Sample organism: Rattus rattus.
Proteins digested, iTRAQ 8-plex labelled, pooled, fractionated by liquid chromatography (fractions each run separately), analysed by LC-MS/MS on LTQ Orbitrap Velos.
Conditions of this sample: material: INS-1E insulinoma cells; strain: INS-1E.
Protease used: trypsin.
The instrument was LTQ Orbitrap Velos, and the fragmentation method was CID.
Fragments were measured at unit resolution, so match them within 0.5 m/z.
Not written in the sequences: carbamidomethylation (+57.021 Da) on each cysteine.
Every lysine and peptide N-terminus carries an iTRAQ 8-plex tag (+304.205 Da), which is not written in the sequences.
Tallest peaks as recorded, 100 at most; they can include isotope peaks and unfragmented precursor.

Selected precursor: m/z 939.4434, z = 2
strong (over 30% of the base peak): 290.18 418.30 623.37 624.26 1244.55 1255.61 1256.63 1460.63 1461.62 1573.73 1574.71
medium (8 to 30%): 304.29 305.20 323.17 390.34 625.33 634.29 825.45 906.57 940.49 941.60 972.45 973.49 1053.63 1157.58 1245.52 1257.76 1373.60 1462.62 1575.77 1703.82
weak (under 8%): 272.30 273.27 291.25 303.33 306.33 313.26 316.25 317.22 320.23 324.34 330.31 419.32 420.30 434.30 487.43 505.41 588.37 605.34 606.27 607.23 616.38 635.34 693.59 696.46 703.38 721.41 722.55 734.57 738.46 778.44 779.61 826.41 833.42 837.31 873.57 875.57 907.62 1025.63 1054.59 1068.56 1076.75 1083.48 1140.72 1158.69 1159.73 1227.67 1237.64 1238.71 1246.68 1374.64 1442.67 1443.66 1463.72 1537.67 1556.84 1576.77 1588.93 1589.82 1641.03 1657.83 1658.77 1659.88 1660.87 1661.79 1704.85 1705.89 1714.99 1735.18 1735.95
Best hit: ISESGQFSDGFEDR
Chance of being right: 0.99
Bond coverage: 11 of 13
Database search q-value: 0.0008
Measured neutral mass: 1876.872 Da
Ions assigned:
290.18: y2
623.37: y5
738.46: y6
825.45: y7
972.45: y8
1157.58: y10
1244.55: y11
1373.60: y12
1460.63: y13
418.30: b1
505.41: b2
634.29: b3
721.41: b4
778.44: b5
906.57: b6
1053.63: b7
1140.72: b8
1255.61: b9
1588.93: b12
1703.82: b13
605.34: y5-H2O
1083.48: y9-NH3
1443.66: y13-NH3
487.43: b2-H2O
616.38: b3-H2O
703.38: b4-H2O
1237.64: b9-H2O
1238.71: b9-NH3
390.34: a1
1025.63: a7
624.26: y5 isotope
635.34: b3 isotope
826.41: y7 isotope
907.62: b6 isotope
973.49: y8 isotope
1054.59: b7 isotope
1158.69: y10 isotope
1245.52: y11 isotope
1256.63: b9 isotope
1374.64: y12 isotope
1461.62: y13 isotope
1589.82: b12 isotope
1704.85: b13 isotope